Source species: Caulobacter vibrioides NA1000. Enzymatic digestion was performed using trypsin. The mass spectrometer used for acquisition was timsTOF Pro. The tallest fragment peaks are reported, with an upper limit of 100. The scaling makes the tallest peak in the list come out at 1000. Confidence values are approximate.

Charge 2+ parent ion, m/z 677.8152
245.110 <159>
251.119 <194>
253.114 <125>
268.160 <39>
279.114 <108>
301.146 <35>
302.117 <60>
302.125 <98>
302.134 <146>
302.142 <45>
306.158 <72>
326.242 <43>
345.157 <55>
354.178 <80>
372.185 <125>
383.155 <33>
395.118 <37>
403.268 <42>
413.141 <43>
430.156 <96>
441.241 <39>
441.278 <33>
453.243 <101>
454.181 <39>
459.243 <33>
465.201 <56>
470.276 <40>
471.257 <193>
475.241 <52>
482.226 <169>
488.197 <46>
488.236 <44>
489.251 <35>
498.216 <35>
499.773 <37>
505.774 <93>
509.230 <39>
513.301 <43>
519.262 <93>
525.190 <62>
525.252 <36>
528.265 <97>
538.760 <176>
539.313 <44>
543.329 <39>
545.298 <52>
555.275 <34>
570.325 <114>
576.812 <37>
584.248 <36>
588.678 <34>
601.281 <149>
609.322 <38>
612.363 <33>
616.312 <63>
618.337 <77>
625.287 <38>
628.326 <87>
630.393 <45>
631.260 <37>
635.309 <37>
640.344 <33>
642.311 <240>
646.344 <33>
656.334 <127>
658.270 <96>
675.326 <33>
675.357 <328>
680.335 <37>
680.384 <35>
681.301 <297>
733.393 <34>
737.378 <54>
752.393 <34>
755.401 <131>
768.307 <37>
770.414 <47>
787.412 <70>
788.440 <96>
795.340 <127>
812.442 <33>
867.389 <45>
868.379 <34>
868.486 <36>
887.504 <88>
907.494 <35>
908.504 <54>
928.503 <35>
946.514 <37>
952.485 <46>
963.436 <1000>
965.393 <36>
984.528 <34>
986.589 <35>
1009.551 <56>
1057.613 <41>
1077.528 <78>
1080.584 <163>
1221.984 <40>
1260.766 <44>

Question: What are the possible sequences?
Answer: MFLPANPYDMR
Estimated probability: 0.99
Alternative assignments: none

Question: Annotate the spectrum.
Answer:
963.436  y8
681.301  y5
251.119  a2
538.760  y9++
482.226  y8++
795.340  y6
279.114  b2
306.158  y2
584.248  y4
489.251  b4

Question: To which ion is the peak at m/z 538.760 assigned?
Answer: Identity of m/z 538.760: y9++ - the last 9 residues (LPANPYDMR), charge 2+.

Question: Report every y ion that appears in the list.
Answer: y2, y4, y5, y6, y8 and y9.